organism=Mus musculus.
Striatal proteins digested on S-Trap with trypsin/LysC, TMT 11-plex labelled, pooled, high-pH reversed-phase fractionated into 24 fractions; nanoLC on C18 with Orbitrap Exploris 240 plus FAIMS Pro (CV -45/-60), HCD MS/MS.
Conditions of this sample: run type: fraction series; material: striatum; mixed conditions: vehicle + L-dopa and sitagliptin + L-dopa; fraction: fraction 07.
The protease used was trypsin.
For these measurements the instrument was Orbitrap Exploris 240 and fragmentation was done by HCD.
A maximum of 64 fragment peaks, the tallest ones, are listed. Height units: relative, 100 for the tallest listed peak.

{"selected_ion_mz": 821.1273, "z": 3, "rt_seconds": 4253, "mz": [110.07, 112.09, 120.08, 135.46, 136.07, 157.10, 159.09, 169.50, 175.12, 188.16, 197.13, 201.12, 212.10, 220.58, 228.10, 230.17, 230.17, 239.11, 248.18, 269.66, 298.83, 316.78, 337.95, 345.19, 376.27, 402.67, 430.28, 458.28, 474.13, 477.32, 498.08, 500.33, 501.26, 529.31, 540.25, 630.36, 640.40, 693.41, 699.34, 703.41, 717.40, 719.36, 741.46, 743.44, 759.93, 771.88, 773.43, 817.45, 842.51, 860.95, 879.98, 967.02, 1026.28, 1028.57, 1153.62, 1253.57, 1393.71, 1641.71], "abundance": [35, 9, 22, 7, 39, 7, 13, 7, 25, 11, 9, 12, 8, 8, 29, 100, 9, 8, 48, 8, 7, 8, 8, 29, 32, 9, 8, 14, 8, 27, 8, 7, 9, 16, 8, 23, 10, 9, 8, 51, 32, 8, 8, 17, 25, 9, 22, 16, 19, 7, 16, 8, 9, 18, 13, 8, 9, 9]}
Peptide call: [TMT6plex]-DIATIVADK[TMT6plex]C[Carbamidomethyl]VNPETK[TMT6plex]
Confidence: very high
Elemental formula: C99[13C]12H188N23[15N]3O33S
Precursor mass error: -10.8 ppm
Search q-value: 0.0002
From protein: Ribosome maturation protein SBDS (Sbds, P70122)
Position in protein: 110-125
Organism: Mus musculus
Order not shown by the fragments: A7-D8, P13-E14
Matched peaks: y1+ (376.27), y2+ (477.32), y4+ (703.41), y5+ (817.45), y8++ (717.40), y13++ (967.02), b1+ (345.19), b2+ (458.28), b3+ (529.31), b4+ (630.36), b5+ (743.44), b6+ (842.51), b8+ (1028.57), b9++ (693.41), b10++ (773.43), b12++ (879.98), a2+ (430.28), whole tag (230.17)